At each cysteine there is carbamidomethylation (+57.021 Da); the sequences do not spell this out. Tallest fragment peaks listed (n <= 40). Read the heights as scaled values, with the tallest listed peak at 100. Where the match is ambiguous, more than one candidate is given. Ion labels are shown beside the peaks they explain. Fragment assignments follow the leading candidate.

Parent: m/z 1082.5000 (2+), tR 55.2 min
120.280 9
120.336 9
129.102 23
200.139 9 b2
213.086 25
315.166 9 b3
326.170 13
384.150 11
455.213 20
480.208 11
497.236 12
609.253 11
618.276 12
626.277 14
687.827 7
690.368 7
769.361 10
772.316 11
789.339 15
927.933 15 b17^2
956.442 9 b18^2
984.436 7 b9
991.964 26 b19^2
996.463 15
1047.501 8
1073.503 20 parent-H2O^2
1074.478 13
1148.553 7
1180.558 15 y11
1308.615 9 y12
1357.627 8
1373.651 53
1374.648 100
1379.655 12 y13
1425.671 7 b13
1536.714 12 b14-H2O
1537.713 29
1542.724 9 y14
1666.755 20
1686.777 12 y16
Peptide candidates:
  AKDYGSYAQGRIN[Deamidated]EATQGAY: 95%
Elemental formula: C93H138N26O34
Calculated monoisotopic mass: 2162.9869 Da
Error: -0.7 ppm
Intensity explained: 26%
Bond coverage: 11 of 19
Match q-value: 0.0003
Neutral mass: 2162.985 Da
Order not fixed by the main ion series: A1-K2, G5-S6, G10-N13, E14-Q17

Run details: Sample details: material: tempeh; extract: SDS lysate, S-Trap tryptic peptides. The sample was digested using trypsin. Acquired on Orbitrap Exploris 480 with HCD.